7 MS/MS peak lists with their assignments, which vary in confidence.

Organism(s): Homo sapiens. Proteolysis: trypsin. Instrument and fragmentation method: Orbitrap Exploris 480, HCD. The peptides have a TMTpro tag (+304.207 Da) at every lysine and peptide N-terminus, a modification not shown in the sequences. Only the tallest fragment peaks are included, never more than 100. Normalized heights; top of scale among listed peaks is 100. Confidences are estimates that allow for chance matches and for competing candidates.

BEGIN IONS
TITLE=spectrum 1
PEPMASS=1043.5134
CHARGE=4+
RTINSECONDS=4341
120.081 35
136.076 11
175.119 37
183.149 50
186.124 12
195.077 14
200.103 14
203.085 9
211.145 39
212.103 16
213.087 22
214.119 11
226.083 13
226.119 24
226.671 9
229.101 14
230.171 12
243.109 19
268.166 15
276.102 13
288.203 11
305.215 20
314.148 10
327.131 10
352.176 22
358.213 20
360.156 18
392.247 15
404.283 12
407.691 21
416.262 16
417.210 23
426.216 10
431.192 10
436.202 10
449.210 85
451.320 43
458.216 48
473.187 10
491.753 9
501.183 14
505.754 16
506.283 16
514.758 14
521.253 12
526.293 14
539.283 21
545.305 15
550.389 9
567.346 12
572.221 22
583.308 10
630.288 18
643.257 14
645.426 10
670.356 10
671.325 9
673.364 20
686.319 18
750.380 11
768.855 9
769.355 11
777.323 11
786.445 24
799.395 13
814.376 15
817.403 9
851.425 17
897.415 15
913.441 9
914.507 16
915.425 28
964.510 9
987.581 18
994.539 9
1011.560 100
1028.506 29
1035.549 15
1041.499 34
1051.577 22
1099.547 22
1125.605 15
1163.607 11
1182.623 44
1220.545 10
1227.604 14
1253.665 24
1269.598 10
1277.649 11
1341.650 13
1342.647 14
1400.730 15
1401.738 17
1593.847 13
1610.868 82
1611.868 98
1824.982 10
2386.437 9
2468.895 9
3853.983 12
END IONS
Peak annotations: 120.081: immonium F, 175.119: y1, 243.109: int(AGN), 288.203: y2, 305.215: whole tag, 314.148: int(AQN), 327.131: int(NPD), 358.213: int(PLF), 360.156: int(PDF), 392.247: b1, 416.262: y3, 431.192: int(PDFA), 506.283: y8^2+, 545.305: y4, 583.308: y10-NH3^2+, 630.288: int(PDFAAQ), 673.364: y5, 686.319: b3, 786.445: y6, 814.376: b4, 897.415: b5-H2O, 914.507: y7, 915.425: b5, 994.539: y8-NH3, 1011.560: y8, 1028.506: b6, 1035.549: y18^2+, 1099.547: b7, 1125.605: y9, 1182.623: y10, 1227.604: b8, 1253.665: y11, 1341.650: b9, 1342.647: b9 13C, 1400.730: y12, 1401.738: y12 13C, 1593.847: y14-NH3, 1610.868: y14, 1611.868: y14 13C
Putative peptide: SM[Dioxidation]MQTLAQNPDFAAQMM[Oxidation]VNVPLFAGNPQLQEQLR
How sure: 0.40
Not ruled out: SMM[Dioxidation]QTLAQNPDFAAQMM[Oxidation]VNVPLFAGNPQLQEQLR (0.35); SM[Dioxidation]MQTLAQNPDFAAQM[Oxidation]MVNVPLFAGNPQLQEQLR (0.10)

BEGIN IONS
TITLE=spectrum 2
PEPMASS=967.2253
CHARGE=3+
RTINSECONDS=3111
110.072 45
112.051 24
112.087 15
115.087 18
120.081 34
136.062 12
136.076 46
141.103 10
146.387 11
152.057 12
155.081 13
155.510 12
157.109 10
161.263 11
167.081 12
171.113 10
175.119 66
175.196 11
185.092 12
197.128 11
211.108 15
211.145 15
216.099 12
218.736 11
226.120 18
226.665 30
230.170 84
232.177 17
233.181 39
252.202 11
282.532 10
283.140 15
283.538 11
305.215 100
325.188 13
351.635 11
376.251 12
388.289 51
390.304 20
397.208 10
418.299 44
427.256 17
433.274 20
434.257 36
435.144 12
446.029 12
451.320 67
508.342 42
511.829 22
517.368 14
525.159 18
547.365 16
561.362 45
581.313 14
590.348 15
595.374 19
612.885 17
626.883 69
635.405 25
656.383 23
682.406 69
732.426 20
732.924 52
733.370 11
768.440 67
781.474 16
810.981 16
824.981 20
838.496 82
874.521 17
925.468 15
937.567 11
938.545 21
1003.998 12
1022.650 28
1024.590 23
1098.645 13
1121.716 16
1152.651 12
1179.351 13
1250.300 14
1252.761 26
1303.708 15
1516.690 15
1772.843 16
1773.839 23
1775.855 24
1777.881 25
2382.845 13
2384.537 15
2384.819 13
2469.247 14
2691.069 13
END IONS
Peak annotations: 305.215: whole tag, 397.208: int(PN[Deamidated]AI), 434.257: b1, 451.320: y1, 508.342: y2, 511.829: b4^2+, 561.362: b5^2+, 590.348: b3, 595.374: y3, 626.883: b6^2+, 682.406: y4, 732.924: b8^2+, 768.440: b9^2+, 781.474: y5, 824.981: b10^2+, 838.496: y6, 874.521: b11^2+, 937.567: y7, 938.545: b12^2+, 1022.650: b4, 1024.590: y8, 1121.716: b5, 1152.651: y9, 1252.761: b6
Putative peptide: EGVKVMPN[Deamidated]AIVQSVGVSSGK
How sure: 0.95
Chemical formula: C109[13C]21H222N26[15N]6O38S
Calculated mass: 2898.6670 Da

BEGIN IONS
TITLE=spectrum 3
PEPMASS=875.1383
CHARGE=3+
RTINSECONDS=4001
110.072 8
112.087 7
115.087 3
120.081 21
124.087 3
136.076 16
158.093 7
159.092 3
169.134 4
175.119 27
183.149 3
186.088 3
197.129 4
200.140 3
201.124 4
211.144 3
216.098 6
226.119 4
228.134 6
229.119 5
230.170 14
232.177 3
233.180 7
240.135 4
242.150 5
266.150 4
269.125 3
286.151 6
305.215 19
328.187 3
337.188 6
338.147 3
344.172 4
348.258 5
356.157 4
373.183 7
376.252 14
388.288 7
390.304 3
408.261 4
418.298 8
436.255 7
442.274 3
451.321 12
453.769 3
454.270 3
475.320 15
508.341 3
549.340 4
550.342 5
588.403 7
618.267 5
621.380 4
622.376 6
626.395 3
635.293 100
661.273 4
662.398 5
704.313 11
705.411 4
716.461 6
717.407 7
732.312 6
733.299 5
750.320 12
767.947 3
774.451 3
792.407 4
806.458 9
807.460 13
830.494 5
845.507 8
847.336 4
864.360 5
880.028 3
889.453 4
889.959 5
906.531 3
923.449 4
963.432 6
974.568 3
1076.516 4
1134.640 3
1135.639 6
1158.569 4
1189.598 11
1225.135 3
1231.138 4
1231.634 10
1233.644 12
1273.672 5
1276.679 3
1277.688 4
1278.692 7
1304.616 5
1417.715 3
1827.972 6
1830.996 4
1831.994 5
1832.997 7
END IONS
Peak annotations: 112.087: immonium R-NH3, 120.081: immonium F, 158.093: y1-NH3, 175.119: y1, 201.124: int(ID-CO), 216.098: int(SQ), 229.119: int(ID), 242.150: int(LQ), 286.151: y2-NH3, 305.215: whole tag, 348.258: a1, 373.183: y3-NH3, 376.252: b1, 475.320: b2, 588.403: b3, 618.267: y6-NH3, 635.293: y6, 716.461: b4, 717.407: b10^2+, 732.312: y7-H2O, 733.299: y7-NH3, 750.320: y7, 830.494: b12^2+, 845.507: b5, 847.336: y8-NH3, 864.360: y8, 880.028: b13^2+, 889.453: y16^2+, 889.959: y16^2+ 13C, 963.432: y9, 974.568: b6-H2O, 1076.516: y10, 1189.598: y11, 1304.616: y12, 1417.715: y13
Putative peptide: AVLQEFGRIDILVNN[Deamidated]GGMSQR with an M+1 precursor
How sure: 0.90
Chemical formula: C107[13C]7H189N31[15N]2O35S
Calculated mass: 2621.3920 Da

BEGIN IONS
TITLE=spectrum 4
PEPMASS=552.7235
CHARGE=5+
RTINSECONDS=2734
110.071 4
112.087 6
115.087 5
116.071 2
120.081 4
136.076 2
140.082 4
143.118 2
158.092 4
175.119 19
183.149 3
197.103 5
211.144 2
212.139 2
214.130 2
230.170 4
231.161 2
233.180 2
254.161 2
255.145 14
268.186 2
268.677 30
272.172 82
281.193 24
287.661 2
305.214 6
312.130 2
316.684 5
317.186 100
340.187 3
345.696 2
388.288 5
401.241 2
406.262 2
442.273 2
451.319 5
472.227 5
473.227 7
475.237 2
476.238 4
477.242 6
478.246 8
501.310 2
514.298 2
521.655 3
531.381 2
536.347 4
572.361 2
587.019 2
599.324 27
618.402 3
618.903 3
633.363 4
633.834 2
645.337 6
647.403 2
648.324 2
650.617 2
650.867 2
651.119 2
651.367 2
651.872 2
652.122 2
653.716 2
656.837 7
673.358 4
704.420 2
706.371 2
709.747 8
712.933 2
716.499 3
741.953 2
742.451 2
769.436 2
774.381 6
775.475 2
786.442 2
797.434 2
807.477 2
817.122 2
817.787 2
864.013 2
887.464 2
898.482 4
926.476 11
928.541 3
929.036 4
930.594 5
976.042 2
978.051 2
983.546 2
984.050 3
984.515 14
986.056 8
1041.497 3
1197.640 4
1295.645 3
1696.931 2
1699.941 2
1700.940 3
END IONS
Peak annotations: 112.087: immonium R-NH3, 158.092: y1-NH3, 175.119: y1, 183.149: int(PL-CO), 211.144: int(PL), 214.130: int(GR), 231.161: b1^2+, 254.161: y2-H2O, 255.145: y2-NH3, 272.172: y2, 305.214: whole tag, 317.186: b3^2+, 340.187: int(PLE), 345.696: b4^2+, 501.310: b2-NH3, 514.298: y4, 599.324: y10^2+, 633.363: b3, 645.337: y5, 673.358: b4-NH3, 716.499: int(GLIK), 774.381: y6, 786.442: b5-NH3, 887.464: y7, 984.515: y8, 1197.640: y10
Putative peptide: RGN[Deamidated]GLIKVNGRPLEMIEPR with an M+1 precursor
How sure: 0.85
Not ruled out: something unlisted (0.15)
Chemical formula: C108[13C]14H210N32[15N]4O33S
Calculated mass: 2757.5933 Da

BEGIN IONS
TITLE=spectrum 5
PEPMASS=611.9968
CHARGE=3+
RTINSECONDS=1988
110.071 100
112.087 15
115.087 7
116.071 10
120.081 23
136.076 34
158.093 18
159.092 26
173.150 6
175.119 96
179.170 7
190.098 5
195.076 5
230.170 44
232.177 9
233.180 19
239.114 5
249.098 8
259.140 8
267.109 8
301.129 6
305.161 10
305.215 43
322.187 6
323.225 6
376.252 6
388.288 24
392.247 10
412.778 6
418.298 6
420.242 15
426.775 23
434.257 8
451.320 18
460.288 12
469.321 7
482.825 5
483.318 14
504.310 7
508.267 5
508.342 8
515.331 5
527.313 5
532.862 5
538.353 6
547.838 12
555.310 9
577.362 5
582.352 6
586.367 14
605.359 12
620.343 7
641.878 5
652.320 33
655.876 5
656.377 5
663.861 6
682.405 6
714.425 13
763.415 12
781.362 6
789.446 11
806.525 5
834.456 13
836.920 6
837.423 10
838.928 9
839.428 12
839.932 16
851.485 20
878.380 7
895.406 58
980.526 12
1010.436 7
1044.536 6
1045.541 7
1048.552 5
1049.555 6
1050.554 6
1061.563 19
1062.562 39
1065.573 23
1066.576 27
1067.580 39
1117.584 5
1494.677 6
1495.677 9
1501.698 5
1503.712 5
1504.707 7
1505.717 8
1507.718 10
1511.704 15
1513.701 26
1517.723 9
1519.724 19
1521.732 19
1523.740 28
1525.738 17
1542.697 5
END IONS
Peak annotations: 112.087: immonium R-NH3, 120.081: immonium F, 158.093: y1-NH3, 159.092: immonium W, 175.119: y1, 305.161: y2-NH3, 305.215: whole tag, 322.187: y2, 392.247: b1, 412.778: b2^2+, 508.267: y3, 527.313: b4^2+, 620.343: b6^2+, 652.320: y5, 663.861: b7^2+, 781.362: y6, 878.380: y7-NH3, 895.406: y7, 1010.436: y8
Putative peptide: SKDNEGSWFR
How sure: 0.99
Chemical formula: C69[13C]14H126N18[15N]4O24
Calculated mass: 1832.9666 Da

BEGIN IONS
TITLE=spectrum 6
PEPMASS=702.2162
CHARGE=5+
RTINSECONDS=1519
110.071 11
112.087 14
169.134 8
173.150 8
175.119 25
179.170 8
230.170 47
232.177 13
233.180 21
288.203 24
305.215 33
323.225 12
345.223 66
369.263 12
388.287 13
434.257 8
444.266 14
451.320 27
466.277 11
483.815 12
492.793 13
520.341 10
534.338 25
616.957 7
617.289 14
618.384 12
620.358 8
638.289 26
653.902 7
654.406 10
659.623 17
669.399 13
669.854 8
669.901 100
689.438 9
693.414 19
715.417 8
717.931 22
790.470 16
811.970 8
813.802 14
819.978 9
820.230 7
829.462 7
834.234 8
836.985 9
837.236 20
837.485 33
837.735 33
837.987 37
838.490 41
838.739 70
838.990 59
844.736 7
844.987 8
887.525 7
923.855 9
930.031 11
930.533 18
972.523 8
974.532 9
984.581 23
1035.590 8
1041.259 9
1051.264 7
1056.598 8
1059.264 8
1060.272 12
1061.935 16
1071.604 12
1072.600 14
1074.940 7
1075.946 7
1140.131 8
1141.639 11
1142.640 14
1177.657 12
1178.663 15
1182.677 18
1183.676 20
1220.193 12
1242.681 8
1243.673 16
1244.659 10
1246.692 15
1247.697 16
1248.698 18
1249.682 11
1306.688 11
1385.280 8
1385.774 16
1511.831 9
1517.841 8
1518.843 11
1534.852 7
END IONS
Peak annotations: 112.087: immonium R-NH3, 305.215: whole tag, 369.263: b1^2+, 444.266: y5^2+, 451.320: y1, 483.815: b3^2+, 492.793: y6^2+, 534.338: b4^2+, 618.384: b6^2+, 653.902: b7^2+, 654.406: b7^2+ 13C, 693.414: y3, 717.931: b8^2+, 790.470: y4, 811.970: y12^2+, 813.802: y20^3+, 887.525: y5, 923.855: y23^3+, 930.031: y14-NH3^2+, 930.533: y14-NH3^2+ 13C, 984.581: y6, 1220.193: y20^2+, 1385.280: y23^2+, 1385.774: y23^2+ 13C
Putative peptide: KTQTPAAQPVPRPVSQARPPPNQK with an M+1 precursor
How sure: 0.99
Chemical formula: C137[13C]21H264N40[15N]6O42
Calculated mass: 3505.0463 Da

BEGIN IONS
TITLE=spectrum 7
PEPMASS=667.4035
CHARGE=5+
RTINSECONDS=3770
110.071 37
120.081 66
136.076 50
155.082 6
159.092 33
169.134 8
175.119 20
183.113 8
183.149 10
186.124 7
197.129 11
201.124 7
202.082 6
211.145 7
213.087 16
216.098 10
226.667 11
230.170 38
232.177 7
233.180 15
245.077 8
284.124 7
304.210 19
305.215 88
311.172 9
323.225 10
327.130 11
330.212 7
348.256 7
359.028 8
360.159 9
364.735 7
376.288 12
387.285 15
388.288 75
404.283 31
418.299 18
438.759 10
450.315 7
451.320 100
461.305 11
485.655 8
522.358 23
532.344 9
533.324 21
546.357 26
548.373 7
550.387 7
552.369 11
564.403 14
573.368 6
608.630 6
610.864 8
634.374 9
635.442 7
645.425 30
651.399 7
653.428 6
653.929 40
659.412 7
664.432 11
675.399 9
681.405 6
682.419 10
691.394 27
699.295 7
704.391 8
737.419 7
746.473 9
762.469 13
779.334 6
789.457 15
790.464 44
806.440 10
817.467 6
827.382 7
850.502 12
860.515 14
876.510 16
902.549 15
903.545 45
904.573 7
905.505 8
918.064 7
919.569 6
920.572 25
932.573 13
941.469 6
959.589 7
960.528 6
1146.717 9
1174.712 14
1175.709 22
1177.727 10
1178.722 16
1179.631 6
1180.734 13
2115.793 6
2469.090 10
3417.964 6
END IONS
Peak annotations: 110.071: immonium H, 305.215: whole tag, 330.212: y3^2+, 418.299: b1, 451.320: y1, 522.358: y2, 546.357: b2, 645.425: b3, 659.412: y3, 746.473: b4, 860.515: b5, 959.589: b6
Putative peptide: LQVTNVLSQPLTQATVKLEHAK with an M+2 precursor
How sure: 0.75
Not ruled out: LQVTNVLSQPLTQ[Deamidated]ATVKLEHAK with an M+1 precursor (0.10); something unlisted (0.15)